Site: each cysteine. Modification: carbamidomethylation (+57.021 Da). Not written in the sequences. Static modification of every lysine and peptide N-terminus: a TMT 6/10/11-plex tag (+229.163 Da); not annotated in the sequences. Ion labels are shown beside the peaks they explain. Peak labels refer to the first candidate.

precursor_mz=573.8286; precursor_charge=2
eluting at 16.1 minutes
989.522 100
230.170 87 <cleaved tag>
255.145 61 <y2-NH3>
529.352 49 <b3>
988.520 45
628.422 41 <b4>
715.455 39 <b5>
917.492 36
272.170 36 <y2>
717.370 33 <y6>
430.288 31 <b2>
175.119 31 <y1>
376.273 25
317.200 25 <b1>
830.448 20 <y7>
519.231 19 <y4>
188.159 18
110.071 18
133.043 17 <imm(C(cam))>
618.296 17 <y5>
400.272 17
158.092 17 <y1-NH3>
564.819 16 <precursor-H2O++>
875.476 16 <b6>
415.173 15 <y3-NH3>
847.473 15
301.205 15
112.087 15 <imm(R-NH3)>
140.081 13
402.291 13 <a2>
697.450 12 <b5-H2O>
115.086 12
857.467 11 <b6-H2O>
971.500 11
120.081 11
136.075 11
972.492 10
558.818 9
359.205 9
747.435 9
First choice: SLVVSCPR 99%
Chemical formula: C46[13C]4H88N13[15N]O14S
Monoisotopic mass: 1145.6430 Da
Mass error: -0.3 ppm
Matched intensity: 62%
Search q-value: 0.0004
Protein match: Nibrin (NBN, Q9DE07)
Residues: 660-667
Protein's organism: Gallus gallus
Residues whose order the peaks leave open: none

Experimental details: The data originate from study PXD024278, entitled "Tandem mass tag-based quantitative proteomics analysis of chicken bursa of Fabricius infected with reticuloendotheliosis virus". The sample derives from Gallus gallus. The proteins were cleaved with trypsin. Which instrument and fragmentation? Q Exactive Plus and HCD.